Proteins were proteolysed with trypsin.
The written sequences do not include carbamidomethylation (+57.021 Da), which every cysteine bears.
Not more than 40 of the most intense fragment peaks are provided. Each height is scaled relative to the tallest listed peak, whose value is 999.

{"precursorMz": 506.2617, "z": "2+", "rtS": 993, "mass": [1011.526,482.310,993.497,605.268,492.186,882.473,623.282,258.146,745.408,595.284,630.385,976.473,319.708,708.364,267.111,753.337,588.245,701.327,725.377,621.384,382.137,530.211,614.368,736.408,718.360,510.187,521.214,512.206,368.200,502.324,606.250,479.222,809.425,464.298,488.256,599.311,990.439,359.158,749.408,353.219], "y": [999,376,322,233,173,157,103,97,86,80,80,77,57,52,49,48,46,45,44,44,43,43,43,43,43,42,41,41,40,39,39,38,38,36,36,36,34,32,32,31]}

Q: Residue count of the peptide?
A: Residue count: 8.

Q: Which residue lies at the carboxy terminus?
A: The residue is lysine (K).

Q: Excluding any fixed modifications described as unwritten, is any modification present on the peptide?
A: No, none to report.

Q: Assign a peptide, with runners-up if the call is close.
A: EHDQLIEK
How sure: near certain, 99%

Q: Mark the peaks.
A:
605.268 → b5-H2O
492.186 → b4-H2O
882.473 → y7
623.282 → b5
258.146 → y2-H2O
745.408 → y6
595.284 → a5
630.385 → y5
267.111 → b2
382.137 → b3
718.360 → b6-H2O
510.187 → b4
502.324 → y4
606.250 → b5-NH3

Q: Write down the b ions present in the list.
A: b2, b3, b4 and b5.

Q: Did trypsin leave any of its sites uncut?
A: The peptide contains none.

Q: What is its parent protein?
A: Exportin-1 (XPO1, O14980), residues 332 to 339.

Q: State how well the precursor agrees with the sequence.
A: Error +5.5 ppm vs. calculated m/z 506.2589.